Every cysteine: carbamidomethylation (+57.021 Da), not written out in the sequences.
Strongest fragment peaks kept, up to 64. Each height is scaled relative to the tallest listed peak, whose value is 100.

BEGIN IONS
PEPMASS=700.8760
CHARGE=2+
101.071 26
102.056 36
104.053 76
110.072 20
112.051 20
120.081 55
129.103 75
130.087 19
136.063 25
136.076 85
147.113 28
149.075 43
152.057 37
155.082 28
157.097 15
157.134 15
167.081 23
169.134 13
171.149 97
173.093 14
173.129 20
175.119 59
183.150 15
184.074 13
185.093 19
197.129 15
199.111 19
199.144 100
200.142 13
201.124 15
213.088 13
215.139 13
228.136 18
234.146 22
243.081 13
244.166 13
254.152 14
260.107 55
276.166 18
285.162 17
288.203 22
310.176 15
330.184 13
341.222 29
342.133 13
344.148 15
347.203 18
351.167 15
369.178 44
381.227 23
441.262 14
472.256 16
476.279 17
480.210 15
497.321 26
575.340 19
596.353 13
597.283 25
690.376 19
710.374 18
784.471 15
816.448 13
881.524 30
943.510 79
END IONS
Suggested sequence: VVMQPGVDVEISK
Assignment confidence: secure, 99%
Alternatives: n/a
Mods: none
Formula: C61H105N15O20S
Mass error: -0.5 ppm
Bond coverage: 8 of 12
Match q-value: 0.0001
Taxon: Neurospora crassa
Fragment ions: Imm-Q (101.07) | Imm-E (102.06) | Imm-M (104.05) | y1-18 (129.10) | y1-17 (130.09) | y1 (147.11) | a2 (171.15) | b2 (199.14) | y2 (234.15) | int(PGV) (254.15) | b3 (330.18) | int(DVE) (344.15) | int(PGVD) (369.18) | y9^2 (472.26) | y4 (476.28) | y5 (575.34) | y6 (690.38) | y9 (943.51)

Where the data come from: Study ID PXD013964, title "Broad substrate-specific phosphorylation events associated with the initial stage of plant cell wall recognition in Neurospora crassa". Species sampled: Neurospora crassa. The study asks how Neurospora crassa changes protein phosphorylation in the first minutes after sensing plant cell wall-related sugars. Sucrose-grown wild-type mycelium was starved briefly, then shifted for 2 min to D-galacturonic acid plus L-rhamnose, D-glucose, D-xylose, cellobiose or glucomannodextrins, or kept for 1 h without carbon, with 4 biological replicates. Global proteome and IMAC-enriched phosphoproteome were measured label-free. Conditions of this sample: strain: FGSC 2489; genotype: wild type; medium: Vogel's salts, pre-grown on 2% sucrose; treatment: D-xylose; dose: 2 mM; time: 2 minute; extract: IMAC phosphopeptide enrichment. The digest was prepared with trypsin. Acquisition instrument: Q Exactive.